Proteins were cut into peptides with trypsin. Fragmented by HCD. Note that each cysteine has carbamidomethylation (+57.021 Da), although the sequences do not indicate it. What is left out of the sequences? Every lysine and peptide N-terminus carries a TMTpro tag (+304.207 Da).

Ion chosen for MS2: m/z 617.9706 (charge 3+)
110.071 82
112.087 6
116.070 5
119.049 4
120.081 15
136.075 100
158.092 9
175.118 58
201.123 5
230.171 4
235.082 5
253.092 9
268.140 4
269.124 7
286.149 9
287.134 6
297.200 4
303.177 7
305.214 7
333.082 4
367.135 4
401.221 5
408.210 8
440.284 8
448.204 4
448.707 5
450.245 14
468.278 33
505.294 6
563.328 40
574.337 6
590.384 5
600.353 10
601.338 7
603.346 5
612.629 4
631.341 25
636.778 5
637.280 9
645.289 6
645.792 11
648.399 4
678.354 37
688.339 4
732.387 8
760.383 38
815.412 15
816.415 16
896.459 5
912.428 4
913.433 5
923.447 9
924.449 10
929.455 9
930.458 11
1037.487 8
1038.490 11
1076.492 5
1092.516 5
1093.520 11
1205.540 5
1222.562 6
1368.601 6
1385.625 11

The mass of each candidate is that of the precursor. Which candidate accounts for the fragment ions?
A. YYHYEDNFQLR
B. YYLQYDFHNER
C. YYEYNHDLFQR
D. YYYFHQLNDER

The answer is C, YYEYNHDLFQR. Tally of matched b and y ions: 5 for A, 3 for B, 15 for C and 3 for D.

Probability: 99%
Explained peaks: 110.071 imm H, 112.087 imm R-NH3, 120.081 imm F, 136.075 imm Y, 158.092 y1-NH3+, 175.118 y1+, 253.092 HD internal, 286.149 y2-NH3+, 303.177 y2+, 305.214 whole tag, 367.135 NHD internal, 408.210 y6++, 440.284 a1+, 450.245 y3+, 468.278 b1+, 563.328 y4+, 603.346 a2+, 631.341 b2+, 636.778 b7-NH3++, 645.289 b7++, 678.354 y5+, 732.387 a3+, 760.383 b3+, 815.412 y6+, 912.428 y7-NH3+, 923.447 b4+, 924.449 b4+ isotope, 929.455 y7+, 1037.487 b5+, 1092.516 y8+, 1385.625 b8-NH3+